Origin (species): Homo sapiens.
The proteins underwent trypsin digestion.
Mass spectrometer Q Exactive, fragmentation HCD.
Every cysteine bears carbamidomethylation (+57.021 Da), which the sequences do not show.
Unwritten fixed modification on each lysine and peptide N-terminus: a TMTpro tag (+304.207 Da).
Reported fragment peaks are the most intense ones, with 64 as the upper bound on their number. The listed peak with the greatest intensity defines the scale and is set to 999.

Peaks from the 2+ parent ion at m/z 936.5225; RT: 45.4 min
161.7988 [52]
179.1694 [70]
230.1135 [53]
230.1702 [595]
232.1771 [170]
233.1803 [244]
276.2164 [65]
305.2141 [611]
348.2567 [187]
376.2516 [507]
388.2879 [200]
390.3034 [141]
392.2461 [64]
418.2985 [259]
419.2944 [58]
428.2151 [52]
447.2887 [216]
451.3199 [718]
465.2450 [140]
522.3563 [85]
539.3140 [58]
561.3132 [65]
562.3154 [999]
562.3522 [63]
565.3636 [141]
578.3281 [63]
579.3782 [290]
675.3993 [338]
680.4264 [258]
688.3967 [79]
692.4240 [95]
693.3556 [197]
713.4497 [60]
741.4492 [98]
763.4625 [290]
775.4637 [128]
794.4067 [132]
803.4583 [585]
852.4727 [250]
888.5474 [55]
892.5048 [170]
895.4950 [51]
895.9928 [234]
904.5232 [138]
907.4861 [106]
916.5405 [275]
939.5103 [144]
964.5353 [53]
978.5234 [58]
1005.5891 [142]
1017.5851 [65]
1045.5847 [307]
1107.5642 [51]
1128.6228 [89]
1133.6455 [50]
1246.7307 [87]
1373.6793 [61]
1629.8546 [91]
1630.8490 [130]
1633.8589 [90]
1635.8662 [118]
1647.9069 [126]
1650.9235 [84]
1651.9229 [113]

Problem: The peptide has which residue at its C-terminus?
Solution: Lysine (K)

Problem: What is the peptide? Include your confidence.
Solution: AADLQLEM[Oxidation]TQK
Probability: 0.99

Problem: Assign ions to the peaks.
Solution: 562.3154 is b3, 451.3199 is y1, 305.2141 is cleaved tag, 803.4583 is b5, 376.2516 is b1, 675.3993 is b4, 1045.5847 is b7, 579.3782 is y2, 763.4625 is y4-CH4SO, 916.5405 is b6, 680.4264 is y3, 447.2887 is b2, 348.2567 is a1, 892.5048 is y5-CH4SO, 1005.5891 is y6-CH4SO, 904.5232 is p-CH4SO++, 775.4637 is a5, 1128.6228 is b8-CH4SO, 1246.7307 is y8-CH4SO, 1017.5851 is a7, 562.3522 is y2-NH3, 419.2944 is a2, 888.5474 is a6, 230.1135 is internal TQ, 428.2151 is internal ADLQ, 1133.6455 is y7-CH4SO

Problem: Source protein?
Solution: Branched-chain-amino-acid aminotransferase, mitochondrial (BCAT2, O15382), residues 34 to 44.

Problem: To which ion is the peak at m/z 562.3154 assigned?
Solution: Peak at m/z 562.3154, assigned b3: the first 3 residues (AAD), charge 1+.